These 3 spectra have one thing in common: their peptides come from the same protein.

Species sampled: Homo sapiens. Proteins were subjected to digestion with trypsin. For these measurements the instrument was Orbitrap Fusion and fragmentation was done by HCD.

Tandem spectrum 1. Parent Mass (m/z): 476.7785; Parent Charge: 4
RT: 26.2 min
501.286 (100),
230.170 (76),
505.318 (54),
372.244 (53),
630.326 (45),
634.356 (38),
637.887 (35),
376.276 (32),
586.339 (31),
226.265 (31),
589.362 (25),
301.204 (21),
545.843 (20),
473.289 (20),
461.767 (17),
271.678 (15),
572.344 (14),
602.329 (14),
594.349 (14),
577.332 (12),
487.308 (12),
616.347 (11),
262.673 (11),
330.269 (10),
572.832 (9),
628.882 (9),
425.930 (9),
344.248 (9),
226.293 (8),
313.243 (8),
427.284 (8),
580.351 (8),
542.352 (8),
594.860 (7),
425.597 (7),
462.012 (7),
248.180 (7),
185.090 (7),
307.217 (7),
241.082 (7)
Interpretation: [+229.1629]-AAEEPSK[+229.1629]VEEK[+229.1629] (99%)
Fragment matches:
501.286 (100) b_3,
230.170 (76) whole tag,
505.318 (54) y_2,
372.244 (53) b_2,
630.326 (45) b_4,
634.356 (38) y_3,
637.887 (35) y_7++,
376.276 (32) y_1,
586.339 (31) b_7++,
226.265 (31) unassigned,
589.362 (25) y_6++,
301.204 (21) b_1,
545.843 (20) y_5++,
473.289 (20) a_3,
461.767 (17) unassigned,
271.678 (15) unassigned,
572.344 (14) unassigned,
602.329 (14) a_4,
594.349 (14) unassigned,
577.332 (12) b_7-H2O++,
487.308 (12) y_2-H2O,
616.347 (11) y_3-H2O,
262.673 (11) unassigned,
330.269 (10) unassigned,
572.832 (9) unassigned,
628.882 (9) y_7-H2O++,
425.930 (9) y_7+++ isotope,
344.248 (9) a_2,
226.293 (8) unassigned,
313.243 (8) unassigned,
427.284 (8) unassigned,
580.351 (8) y_6-H2O++,
542.352 (8) int. PSK[+229.1629],
594.860 (7) unassigned,
425.597 (7) y_7+++,
462.012 (7) unassigned,
248.180 (7) unassigned,
185.090 (7) int. PS,
307.217 (7) unassigned,
241.082 (7) unassigned

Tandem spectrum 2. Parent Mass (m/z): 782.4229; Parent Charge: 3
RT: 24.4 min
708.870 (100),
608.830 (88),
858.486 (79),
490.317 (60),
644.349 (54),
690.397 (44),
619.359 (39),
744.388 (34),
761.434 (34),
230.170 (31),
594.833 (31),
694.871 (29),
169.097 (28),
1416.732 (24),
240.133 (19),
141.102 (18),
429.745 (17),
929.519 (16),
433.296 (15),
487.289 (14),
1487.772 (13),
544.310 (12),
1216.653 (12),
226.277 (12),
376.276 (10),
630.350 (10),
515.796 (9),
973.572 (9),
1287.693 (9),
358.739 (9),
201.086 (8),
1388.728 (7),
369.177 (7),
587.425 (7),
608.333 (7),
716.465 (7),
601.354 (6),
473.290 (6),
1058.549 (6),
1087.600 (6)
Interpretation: [+229.1629]-K[+229.1629]EAGEGGEAEAPAAEGGK[+229.1629] (99%)
Fragment matches:
708.870 (100) b_10++,
608.830 (88) b_8++,
858.486 (79) y_7,
490.317 (60) y_3,
644.349 (54) b_9++,
690.397 (44) y_5,
619.359 (39) y_4,
744.388 (34) b_11++,
761.434 (34) y_6,
230.170 (31) whole tag,
594.833 (31) unassigned,
694.871 (29) unassigned,
169.097 (28) int. AP,
1416.732 (24) b_10,
240.133 (19) int. APA,
141.102 (18) int. AP-CO,
429.745 (17) y_7++,
929.519 (16) y_8,
433.296 (15) y_2,
487.289 (14) b_5++,
1487.772 (13) b_11,
544.310 (12) b_7++,
1216.653 (12) b_8,
226.277 (12) unassigned,
376.276 (10) y_1,
630.350 (10) unassigned,
515.796 (9) b_6++,
973.572 (9) b_5,
1287.693 (9) b_9,
358.739 (9) b_2++,
201.086 (8) int. EA,
1388.728 (7) unassigned,
369.177 (7) int. AEAP,
587.425 (7) b_1,
608.333 (7) unassigned,
716.465 (7) b_2,
601.354 (6) y_4-H2O,
473.290 (6) y_3-NH3,
1058.549 (6) unassigned,
1087.600 (6) unassigned

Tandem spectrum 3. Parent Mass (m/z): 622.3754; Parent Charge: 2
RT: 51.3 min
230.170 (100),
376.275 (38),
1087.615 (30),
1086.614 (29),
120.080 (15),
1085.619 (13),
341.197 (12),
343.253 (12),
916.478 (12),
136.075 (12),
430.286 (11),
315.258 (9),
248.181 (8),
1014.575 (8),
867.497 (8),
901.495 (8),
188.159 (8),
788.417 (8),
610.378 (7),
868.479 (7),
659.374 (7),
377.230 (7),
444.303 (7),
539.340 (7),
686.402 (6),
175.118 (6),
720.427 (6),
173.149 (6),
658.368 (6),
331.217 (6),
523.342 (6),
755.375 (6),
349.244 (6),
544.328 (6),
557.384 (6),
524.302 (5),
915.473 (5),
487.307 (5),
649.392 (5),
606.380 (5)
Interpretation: [+229.1629]-LSGFSFK[+229.1629] (99%)
Fragment matches:
230.170 (100) whole tag,
376.275 (38) y_1,
1087.615 (30) unassigned,
1086.614 (29) unassigned,
120.080 (15) imm. F,
1085.619 (13) unassigned,
341.197 (12) unassigned,
343.253 (12) b_1,
916.478 (12) unassigned,
136.075 (12) unassigned,
430.286 (11) b_2,
315.258 (9) a_1,
248.181 (8) unassigned,
1014.575 (8) unassigned,
867.497 (8) unassigned,
901.495 (8) y_6,
188.159 (8) unassigned,
788.417 (8) unassigned,
610.378 (7) y_3,
868.479 (7) b_6,
659.374 (7) unassigned,
377.230 (7) unassigned,
444.303 (7) unassigned,
539.340 (7) unassigned,
686.402 (6) unassigned,
175.118 (6) unassigned,
720.427 (6) unassigned,
173.149 (6) unassigned,
658.368 (6) unassigned,
331.217 (6) unassigned,
523.342 (6) y_2,
755.375 (6) unassigned,
349.244 (6) unassigned,
544.328 (6) unassigned,
557.384 (6) unassigned,
524.302 (5) unassigned,
915.473 (5) unassigned,
487.307 (5) b_3,
649.392 (5) unassigned,
606.380 (5) unassigned

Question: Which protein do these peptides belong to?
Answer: Myristoylated alanine-rich C-kinase substrate (MARCKS, P29966).

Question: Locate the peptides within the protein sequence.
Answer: LSGFSFK (166-172), KEAGEGGEAEAPAAEGGK (176-193), AAEEPSKVEEK (257-267).

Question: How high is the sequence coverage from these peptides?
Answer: Residues covered: 36; residues in the protein: 332; coverage: 11%.